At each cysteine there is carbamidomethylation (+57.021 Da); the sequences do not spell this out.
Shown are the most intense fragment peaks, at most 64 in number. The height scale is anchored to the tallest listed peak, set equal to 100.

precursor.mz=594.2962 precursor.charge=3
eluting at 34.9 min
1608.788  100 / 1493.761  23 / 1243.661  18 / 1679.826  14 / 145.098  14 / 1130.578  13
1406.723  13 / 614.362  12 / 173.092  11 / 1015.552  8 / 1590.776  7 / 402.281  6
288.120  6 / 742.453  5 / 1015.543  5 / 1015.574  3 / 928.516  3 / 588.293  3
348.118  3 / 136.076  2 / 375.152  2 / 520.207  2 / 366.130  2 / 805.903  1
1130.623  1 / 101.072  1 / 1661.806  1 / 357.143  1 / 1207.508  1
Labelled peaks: 136.076 = imm(Y), 145.098 = a2, 173.092 = b2, 288.120 = b3, 348.118 = internal-DSY-H2O, 357.143 = b4-H2O, 366.130 = internal-DSY, 375.152 = b4, 402.281 = y3, 520.207 = b5-H2O, 588.293 = precursor-H2O+++, 614.362 = y5, 742.453 = y6, 928.516 = y8, 1015.552 = y9, 1130.578 = y10, 1243.661 = y11, 1406.723 = y12, 1493.761 = y13, 1590.776 = y14-H2O, 1608.788 = y14, 1661.806 = y15-H2O, 1679.826 = y15
Matches:
1. TADSYLDSGEKPDKVR (confidence 0.99)
Mods: none
Calculated mass: 1779.8639 Da
Precursor error: +1.6 ppm
Backbone bonds with an ion: 11 of 15
Protein match: Sodium-coupled neutral amino acid transporter 9 (D915_001928, A0A4E0RKW8)
Protein's organism: Fasciola hepatica
Observed mass: 1779.867 Da
Order not shown by the fragments: G9-E10, P12-D13, K14-R16

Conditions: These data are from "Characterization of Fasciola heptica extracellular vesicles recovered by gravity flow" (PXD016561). The sample was prepared from Fasciola hepatica. Extracellular vesicles from 5 h adult worm excretory-secretory culture, concentrated by gravity flow dialysis (1000 kDa) and 0.2 µm filtered; in-solution trypsin digestion, C18 stage tip, nanoLC-ESI-MS/MS on Orbitrap Fusion, Mascot/Scaffold search. Conditions of this sample: material: extracellular vesicles from excretory-secretory products; time: adult stage, 5 h culture; extract: gravity flow dialysis isolation. Protein digestion was performed with trypsin.